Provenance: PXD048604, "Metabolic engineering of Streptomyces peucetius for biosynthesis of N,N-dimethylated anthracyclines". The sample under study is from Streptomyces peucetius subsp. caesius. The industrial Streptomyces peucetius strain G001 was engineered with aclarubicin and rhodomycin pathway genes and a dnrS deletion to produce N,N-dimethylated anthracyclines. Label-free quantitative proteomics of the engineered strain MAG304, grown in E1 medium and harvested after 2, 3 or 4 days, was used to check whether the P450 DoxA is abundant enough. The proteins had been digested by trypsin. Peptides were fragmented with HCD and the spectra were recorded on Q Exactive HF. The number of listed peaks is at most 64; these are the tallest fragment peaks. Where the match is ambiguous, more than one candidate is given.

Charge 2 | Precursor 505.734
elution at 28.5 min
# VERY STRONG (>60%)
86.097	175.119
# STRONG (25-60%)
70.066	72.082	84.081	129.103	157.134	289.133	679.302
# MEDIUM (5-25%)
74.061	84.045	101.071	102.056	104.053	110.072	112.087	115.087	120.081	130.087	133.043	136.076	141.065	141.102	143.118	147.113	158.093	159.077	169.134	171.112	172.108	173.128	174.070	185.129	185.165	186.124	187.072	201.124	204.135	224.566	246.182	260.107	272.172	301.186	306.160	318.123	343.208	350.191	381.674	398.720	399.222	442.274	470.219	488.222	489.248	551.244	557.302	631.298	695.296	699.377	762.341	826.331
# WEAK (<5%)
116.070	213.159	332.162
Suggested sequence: ALM[Oxidation]GANMMR [98%]
Modified residues: oxidation on M3; Molecular formula: C39H71N13O12S3; Explained intensity: 44%; Species: Streptomyces peucetius; Observed mass: 1009.453 Da
Explained peaks: 86.097 = Imm-L/I, 104.053 = Imm-M, 112.087 = Imm-R-17, 157.134 = a2, 158.093 = y1-17, 175.119 = y1, 185.129 = b2, 289.133 = y2-17, 306.160 = y2, 332.162 = b3, 470.219 = y8(2+), 551.244 = y4, 679.302 = y6, 762.341 = y7-64, 826.331 = y7